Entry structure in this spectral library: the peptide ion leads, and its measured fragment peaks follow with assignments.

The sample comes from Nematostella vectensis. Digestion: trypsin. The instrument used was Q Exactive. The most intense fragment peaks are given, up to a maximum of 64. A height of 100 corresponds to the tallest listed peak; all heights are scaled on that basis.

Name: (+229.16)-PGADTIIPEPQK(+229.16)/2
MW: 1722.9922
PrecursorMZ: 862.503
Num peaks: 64
100.10 3
110.07 8
133.04 3
136.08 6
138.05 4
140.05 23
158.13 6
164.05 4
168.06 5
175.12 5
176.16 13
182.06 3
188.16 11
226.12 3 int PQ
229.17 3
230.17 94 whole tag
248.18 4
266.08 4
284.09 3
289.09 3
307.10 7
313.24 3
325.11 5
351.20 3
355.19 4
369.21 4
376.27 40 y1
384.24 8 b2
427.29 7 a3
444.26 8
455.28 8 b3
473.33 16
489.36 2
504.33 4 y2
570.31 48 b4
601.38 99 y3
627.32 3
643.36 3 a5
653.34 3 b5-H2O
670.35 7
671.35 32 b5
712.41 4 y4-H2O
730.43 4 y4
740.41 5
756.44 16 a6
766.43 5 b6-H2O
784.44 60 b6
827.48 100 y5
840.49 3
869.53 7 a7
897.52 62 b7
940.56 21 y6
994.57 3 b8
1053.64 4 y7
1095.62 5 a9
1123.62 21 b9
1154.70 11 y8
1269.72 4 y9
1494.83 5
1548.85 6
1565.87 7
1565.89 4
1566.87 34
1705.98 10
P(correct): 0.99